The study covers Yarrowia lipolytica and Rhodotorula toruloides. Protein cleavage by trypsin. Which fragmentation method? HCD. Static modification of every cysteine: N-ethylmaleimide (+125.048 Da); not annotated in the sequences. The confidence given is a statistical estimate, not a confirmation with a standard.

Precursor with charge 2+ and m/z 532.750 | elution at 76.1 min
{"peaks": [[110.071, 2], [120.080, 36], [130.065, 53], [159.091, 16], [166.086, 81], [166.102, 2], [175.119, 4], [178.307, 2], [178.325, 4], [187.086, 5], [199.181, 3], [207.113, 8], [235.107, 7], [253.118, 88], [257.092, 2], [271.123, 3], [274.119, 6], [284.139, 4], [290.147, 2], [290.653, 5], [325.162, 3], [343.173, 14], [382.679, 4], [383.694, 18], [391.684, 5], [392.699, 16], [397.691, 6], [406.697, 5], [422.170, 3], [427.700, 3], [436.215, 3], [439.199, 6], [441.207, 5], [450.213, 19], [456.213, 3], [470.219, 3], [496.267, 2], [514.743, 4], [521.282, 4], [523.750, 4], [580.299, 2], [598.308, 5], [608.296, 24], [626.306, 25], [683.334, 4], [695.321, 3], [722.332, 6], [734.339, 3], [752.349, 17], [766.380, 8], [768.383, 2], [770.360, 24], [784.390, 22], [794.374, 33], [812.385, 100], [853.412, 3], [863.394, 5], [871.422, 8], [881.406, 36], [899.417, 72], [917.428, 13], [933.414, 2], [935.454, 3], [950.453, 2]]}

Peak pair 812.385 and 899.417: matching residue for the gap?
Difference 87.032, in line with serine (S) (residue mass 87.032).

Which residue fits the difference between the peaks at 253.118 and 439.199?
The gap is 186.081, which matches tryptophan (W), residue mass 186.079.

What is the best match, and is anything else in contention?
EGRPWWSF, probability 0.98

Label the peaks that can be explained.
{"imm. F": 120.080, "imm. W": 159.091, "y(1)": 166.086, "y(2)-H2O": 235.107, "y(2)": 253.118, "internal WS": 274.119, "internal PW": 284.139, "b(3)-H2O": 325.162, "b(3)": 343.173, "b(6)-H2O++": 397.691, "b(6)++": 406.697, "y(3)": 439.199, "b(7)-H2O++": 441.207, "b(7)++": 450.213, "internal PWW": 470.219, "precursor-H2O++": 523.750, "a(5)": 598.308, "b(5)-H2O": 608.296, "b(5)": 626.306, "y(5)": 722.332, "a(6)": 784.390, "b(6)-H2O": 794.374, "b(6)": 812.385, "a(7)": 871.422, "b(7)-H2O": 881.406, "b(7)": 899.417, "y(7)": 935.454}

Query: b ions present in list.
b3, b5, b6 and b7.